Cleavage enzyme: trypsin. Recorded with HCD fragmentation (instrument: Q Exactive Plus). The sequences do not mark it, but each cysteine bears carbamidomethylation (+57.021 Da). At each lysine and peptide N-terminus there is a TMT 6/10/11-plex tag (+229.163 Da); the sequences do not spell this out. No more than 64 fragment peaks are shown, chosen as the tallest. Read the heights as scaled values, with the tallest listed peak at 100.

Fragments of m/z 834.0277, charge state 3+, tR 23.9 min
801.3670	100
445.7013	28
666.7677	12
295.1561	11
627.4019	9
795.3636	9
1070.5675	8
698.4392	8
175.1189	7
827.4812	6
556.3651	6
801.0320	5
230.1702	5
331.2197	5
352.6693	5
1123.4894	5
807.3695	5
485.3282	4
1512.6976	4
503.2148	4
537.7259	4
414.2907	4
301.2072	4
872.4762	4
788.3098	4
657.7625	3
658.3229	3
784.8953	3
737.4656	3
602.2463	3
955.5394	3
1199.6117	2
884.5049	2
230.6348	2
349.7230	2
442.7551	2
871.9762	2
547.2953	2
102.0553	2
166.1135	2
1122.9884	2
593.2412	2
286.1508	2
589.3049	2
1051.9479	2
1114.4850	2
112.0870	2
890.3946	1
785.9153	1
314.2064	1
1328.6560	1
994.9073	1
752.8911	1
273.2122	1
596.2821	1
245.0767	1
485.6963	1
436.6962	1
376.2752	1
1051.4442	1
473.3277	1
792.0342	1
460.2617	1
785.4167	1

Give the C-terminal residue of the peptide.
R = arginine.

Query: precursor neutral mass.
2499.061 Da; that is (m/z − 1.00728) times 3.

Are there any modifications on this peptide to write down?
Yes - phosphorylation on S13.

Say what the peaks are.
175.1189 = y1; 331.2197 = y2; 166.1135 = y2++; 460.2617 = y3; 230.6348 = y3++; 589.3049 = y4; 295.1561 = y4++; 352.6693 = y5++; 890.3946 = y7; 445.7013 = y7++; 503.2148 = y8++; 301.2072 = b1; 414.2907 = b2; 485.3282 = b3; 556.3651 = b4; 627.4019 = b5; 698.4392 = b6; 827.4812 = b7; 884.5049 = b8; 955.5394 = b9; 1070.5675 = b10; 1199.6117 = b11; 1328.6560 = b12; 286.1508 = y4-H2O++; 436.6962 = y7-H2O++; 537.7259 = y9-H3PO4++; 602.2463 = y10-H3PO4++; 666.7677 = y11-H3PO4++; 788.3098 = y14-H3PO4++; 994.9073 = y19-H3PO4++; 1051.4442 = y20-H3PO4++; 1512.6976 = b14-H3PO4; 1114.4850 = b20-H3PO4++; 273.2122 = a1; 801.3670 = precursor-H3PO4+++; 245.0767 = internal-DE; 102.0553 = E immonium; 112.0870 = R-NH3 immonium; 230.1702 = cleaved tag; 1051.9479 = y20-H3PO4++ isotope

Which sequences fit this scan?
ALAAAAEGADEES[Phospho]DGEDEERR
ID confidence: firm, 99%
Close rivals: none found